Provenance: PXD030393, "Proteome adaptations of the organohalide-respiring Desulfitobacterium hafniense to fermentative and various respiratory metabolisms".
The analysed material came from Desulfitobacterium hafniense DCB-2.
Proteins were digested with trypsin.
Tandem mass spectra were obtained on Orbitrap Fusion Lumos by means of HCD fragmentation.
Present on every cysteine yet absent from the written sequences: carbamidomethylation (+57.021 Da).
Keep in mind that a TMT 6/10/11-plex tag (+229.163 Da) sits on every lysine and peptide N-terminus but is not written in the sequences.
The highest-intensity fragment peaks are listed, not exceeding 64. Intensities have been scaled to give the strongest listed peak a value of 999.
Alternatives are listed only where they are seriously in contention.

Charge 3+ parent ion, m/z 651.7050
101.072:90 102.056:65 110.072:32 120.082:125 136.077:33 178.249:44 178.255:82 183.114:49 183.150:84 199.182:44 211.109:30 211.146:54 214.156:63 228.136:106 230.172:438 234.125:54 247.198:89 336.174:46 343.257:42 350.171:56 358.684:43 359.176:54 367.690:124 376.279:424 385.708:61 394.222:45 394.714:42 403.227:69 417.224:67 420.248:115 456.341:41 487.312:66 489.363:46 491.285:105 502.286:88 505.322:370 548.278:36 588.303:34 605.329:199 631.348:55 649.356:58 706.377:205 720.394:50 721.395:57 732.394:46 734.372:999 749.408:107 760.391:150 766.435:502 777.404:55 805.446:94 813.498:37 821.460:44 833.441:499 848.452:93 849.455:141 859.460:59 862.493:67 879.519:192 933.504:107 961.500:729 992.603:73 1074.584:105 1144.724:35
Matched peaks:
376.279,y1
505.322,y2
766.435,y4
879.519,y5
992.603,y6
420.248,b1
491.285,b2
605.329,b3
734.372,b4
833.441,b5
961.500,b6
1074.584,b7
487.312,y2-18
749.408,y4-17
862.493,y5-17
588.303,b3-17
706.377,a4
805.446,a5
933.504,a6
228.136,VQ internal
101.072,Imm-Q
102.056,Imm-E
120.082,Imm-F
230.172,intact tag
Best candidate: W(kyn)ANEVQIINFEK
Confidence: good, 90%
Mods: oxidation to kynurenine on W1
Chemical formula: C84[13C]8H143N19[15N]2O25
Mass error: +8.1 ppm
Share of listed intensity explained: 71%
Backbone bonds with an ion: 10 of 11
Protein match: NAD-dependent epimerase/dehydratase (Dhaf_0893, B8FY69)
Location: 142-153
Residues whose order the peaks leave open: N9-F10